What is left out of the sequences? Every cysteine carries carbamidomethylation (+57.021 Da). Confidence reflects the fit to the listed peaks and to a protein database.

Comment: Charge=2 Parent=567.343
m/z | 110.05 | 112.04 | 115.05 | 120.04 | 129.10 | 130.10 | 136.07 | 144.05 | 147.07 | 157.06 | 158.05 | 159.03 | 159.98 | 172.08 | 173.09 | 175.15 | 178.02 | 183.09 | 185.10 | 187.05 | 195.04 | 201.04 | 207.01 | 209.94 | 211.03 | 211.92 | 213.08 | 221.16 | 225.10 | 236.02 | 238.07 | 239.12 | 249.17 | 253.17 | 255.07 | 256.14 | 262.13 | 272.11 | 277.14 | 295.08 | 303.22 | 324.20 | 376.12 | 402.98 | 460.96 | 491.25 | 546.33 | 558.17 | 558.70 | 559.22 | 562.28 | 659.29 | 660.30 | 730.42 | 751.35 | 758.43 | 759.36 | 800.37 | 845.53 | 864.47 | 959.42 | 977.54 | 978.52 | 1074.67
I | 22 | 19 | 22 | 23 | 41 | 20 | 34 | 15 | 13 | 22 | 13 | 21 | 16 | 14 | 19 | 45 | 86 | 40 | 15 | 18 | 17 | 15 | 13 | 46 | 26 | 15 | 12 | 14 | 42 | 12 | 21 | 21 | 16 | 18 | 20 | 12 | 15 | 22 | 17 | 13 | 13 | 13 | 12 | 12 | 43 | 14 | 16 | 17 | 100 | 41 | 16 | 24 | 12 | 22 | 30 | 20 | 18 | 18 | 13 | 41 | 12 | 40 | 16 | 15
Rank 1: RLIYLVSNR
Confidence: 0.99
Mods: none | Chemical formula: C51H88N16O13 | Share of listed intensity explained: 40% | Bonds covered: 8 of 8 | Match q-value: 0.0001
Assignments:
175.15  y1
376.12  y3
238.07  y4²⁺
751.35  y6
864.47  y7
977.54  y8
546.33  b4
659.29  b5
758.43  b6
845.53  b7
157.06  y1-H2O
272.11  y2-NH3
253.17  b2-NH3
129.10  a1
730.42  a6
558.70  p-H2O²⁺
559.22  p-NH3²⁺
136.07  Imm-Y
660.30  b5 M+1
978.52  y8 M+1

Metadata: The digest was prepared with trypsin. The peptide ions were fragmented by HCD. Fragments were measured at unit resolution, so match them within 0.5 m/z.